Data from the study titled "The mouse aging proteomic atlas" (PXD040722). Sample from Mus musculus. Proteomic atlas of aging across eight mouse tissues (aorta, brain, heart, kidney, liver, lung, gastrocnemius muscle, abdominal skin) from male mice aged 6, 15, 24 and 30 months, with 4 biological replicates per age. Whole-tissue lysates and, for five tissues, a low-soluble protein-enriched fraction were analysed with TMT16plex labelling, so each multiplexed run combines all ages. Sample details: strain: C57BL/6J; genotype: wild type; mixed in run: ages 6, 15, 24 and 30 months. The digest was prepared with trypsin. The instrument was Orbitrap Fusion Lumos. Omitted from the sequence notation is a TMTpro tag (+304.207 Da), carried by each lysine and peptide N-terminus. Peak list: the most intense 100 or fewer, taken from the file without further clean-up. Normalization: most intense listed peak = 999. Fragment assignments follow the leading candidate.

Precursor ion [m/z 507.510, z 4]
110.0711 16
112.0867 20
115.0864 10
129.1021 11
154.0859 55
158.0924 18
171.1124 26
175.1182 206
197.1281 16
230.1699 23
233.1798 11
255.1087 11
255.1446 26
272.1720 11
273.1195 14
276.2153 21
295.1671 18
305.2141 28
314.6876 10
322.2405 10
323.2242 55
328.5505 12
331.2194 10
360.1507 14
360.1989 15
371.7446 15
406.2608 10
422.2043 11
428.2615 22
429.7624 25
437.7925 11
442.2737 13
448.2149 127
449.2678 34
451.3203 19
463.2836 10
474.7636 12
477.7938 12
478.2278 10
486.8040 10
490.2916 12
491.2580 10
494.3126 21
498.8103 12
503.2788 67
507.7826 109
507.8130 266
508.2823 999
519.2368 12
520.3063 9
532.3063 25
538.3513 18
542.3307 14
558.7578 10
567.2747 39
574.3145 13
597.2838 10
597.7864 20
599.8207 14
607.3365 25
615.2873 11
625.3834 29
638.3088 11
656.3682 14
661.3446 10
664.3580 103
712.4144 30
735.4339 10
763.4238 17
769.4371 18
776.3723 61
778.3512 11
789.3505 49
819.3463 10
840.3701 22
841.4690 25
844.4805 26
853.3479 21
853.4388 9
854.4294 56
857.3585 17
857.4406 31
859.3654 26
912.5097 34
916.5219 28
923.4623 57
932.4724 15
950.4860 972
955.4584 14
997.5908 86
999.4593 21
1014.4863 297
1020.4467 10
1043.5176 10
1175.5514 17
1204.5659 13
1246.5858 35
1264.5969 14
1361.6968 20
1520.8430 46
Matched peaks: 175.1182 [y1 +R] | 331.2194 [y2 +R] | 932.4724 [y7] | 597.2838 [y10++ +SSS] | 1264.5969 [y11 +A] | 422.2043 [y11+++] | 406.2608 [b1 +T] | 463.2836 [b2 +G] | 607.3365 [b4 +SG] | 664.3580 [b5 +G] | 763.4238 [b6 +V] | 158.0924 [y1-NH3] | 1175.5514 [y10-H2O] | 1246.5858 [y11-H2O] | 532.3063 [b3-H2O] | 735.4339 [a6] | 112.0867 [immonium R-NH3] | 305.2141 [intact tag]
Rank 1: TGSGGVASSSESNRDRR
Confidence: 90%
Calculated monoisotopic mass: 2026.0112 Da | Intensity explained: 12% | Protein: Splicing factor 3A subunit 2 (Sf3a2, Q62203) | Measured neutral mass: 2026.011 Da